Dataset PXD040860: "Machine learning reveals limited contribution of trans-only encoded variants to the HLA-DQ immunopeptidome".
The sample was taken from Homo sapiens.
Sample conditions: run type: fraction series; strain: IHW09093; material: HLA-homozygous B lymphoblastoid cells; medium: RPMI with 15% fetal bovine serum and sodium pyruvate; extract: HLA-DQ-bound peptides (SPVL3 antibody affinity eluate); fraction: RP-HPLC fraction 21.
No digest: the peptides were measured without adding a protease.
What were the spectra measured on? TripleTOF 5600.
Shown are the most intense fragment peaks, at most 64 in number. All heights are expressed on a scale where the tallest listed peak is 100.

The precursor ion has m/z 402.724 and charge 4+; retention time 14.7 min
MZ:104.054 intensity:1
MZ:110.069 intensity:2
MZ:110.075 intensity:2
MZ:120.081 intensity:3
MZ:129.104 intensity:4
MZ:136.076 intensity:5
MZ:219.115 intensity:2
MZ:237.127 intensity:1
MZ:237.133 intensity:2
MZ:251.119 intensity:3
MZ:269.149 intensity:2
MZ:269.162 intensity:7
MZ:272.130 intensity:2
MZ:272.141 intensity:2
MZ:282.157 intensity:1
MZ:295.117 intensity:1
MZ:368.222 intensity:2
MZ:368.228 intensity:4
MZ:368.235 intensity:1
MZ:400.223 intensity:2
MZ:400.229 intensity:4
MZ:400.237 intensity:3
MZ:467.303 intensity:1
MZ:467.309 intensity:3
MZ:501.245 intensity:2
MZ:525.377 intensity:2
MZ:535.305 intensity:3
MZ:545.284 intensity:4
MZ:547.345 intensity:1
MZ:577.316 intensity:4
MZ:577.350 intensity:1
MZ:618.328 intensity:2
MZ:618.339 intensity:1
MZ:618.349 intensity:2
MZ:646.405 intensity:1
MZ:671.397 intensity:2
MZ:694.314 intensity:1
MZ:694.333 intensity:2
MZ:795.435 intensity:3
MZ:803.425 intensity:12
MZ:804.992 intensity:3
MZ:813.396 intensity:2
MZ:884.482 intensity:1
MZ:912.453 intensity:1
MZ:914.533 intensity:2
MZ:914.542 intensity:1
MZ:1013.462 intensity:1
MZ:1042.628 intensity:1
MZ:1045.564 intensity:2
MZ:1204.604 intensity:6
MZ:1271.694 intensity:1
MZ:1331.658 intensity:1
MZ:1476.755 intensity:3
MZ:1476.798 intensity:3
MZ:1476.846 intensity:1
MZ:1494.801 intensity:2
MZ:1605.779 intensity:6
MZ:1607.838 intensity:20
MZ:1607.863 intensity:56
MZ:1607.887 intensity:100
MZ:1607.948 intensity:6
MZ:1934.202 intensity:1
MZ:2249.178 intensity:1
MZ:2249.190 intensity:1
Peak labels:
* 269.162 = y2 +HL
* 368.228 = y3 +V
* 467.303 = y4 +V
* 914.542 = y8
* 1045.564 = y9 +M
* 272.130 = b2 +RD
* 400.229 = b3 +K
* 282.157 = b4(2+) +Y
* 694.333 = b5 +M
* 912.453 = b7 +FA
* 1013.462 = b8 +T
* 1476.798 = b12
* 545.284 = b4-H2O
* 1607.863 = precursor
* 104.054 = immonium M
* 110.069 = immonium H
* 120.081 = immonium F
* 136.076 = immonium Y
Rank 1: RDKYMFATKVVHL, 0.90
Modifications: none | Calculated mass: 1606.8654 Da | Matched intensity: 30% | Backbone bonds with an ion: 10 of 12 | Organism: Homo sapiens | Order not shown by the fragments: R1-D2, F6-A7